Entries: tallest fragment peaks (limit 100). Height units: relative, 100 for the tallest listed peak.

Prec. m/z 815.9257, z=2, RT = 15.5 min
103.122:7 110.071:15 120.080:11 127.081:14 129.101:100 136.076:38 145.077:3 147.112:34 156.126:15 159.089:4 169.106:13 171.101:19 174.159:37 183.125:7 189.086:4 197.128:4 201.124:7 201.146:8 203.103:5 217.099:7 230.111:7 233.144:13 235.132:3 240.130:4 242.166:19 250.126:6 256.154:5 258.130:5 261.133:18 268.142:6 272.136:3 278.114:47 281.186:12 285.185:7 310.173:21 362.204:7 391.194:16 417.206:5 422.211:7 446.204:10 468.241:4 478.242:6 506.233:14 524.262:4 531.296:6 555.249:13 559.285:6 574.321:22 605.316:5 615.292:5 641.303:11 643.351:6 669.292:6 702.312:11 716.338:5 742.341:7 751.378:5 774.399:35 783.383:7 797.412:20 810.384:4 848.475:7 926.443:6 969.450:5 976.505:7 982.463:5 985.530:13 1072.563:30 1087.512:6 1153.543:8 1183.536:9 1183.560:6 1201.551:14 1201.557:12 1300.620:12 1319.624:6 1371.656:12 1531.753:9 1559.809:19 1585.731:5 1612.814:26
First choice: APYNISHTTSEVALK
Estimated probability: 99%
Alternative assignments: n/a
Mods: none
Formula: C72H115N19O24
Theoretical neutral mass: 1629.8362 Da
Precursor error: +0.4 ppm
Intensity explained: 33%
Bond coverage: 9 of 14
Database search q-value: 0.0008
Residues whose order the peaks leave open: P2-N4, T8-E11
Peak identities: y_1 at 147.112, y_8 at 848.475, y_9 at 985.530, y_10 at 1072.563, y_14 at 1559.809, b_4 at 446.204, b_5 at 559.285, b_7 at 783.383, b_11 at 1201.551, b_12 at 1300.620, b_13 at 1371.656, y_1-18 at 129.101, b_11-18 at 1183.536, a_5 at 531.296, immonium H at 110.071, immonium Y at 136.076

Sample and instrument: The sample was digested using trypsin.